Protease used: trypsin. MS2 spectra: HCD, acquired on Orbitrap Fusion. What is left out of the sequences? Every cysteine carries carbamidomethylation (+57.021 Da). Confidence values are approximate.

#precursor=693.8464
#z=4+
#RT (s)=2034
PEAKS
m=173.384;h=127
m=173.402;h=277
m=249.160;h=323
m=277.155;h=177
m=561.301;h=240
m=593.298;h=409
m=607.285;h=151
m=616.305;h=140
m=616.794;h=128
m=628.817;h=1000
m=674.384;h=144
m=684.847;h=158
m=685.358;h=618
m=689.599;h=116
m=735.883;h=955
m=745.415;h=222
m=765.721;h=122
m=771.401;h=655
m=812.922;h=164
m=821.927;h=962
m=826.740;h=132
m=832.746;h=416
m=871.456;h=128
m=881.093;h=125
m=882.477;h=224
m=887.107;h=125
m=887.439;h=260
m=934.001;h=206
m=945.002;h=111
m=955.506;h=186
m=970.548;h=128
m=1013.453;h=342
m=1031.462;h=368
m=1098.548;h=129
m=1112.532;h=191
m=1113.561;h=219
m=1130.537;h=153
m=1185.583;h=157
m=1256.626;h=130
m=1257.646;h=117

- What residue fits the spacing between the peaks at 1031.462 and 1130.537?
  Delta = 99.075; match: valine (V) (residue mass 99.068).

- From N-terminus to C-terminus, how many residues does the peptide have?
  26 residues.

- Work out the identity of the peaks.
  {"561.301": "y5", "674.384": "y6 +I", "745.415": "y7 +A", "882.477": "y8 +H", "1098.548": "y10 +SE", "1185.583": "y11 +S", "593.298": "y11++", "1256.626": "y12 +A", "628.817": "y12++", "685.358": "y13++ +L", "735.883": "y14++ +T", "771.401": "y15++ +A", "821.927": "y16++ +T", "871.456": "y17++ +V", "832.746": "y24+++", "887.107": "y25+++ +Y", "277.155": "b2 +LY", "1031.462": "b9", "1130.537": "b10 +V", "812.922": "y16-H2O++", "1013.453": "b9-H2O", "607.285": "b11-H2O++", "249.160": "a2", "887.439": "y25+++ 13C"}

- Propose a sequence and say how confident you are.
  LYMAHQEGTVTATLASSEHAISEAVR (99%)

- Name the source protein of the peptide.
  Alanine dehydrogenase 1 (ald, A0A0D8FYF4), residues 201 to 226.

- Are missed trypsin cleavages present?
  No.

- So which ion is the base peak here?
  Peak at m/z 628.817, assigned y12++: the last 12 residues (ASSEHAISEAVR), charge 2+.

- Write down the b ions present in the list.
  b2, b9 and b10.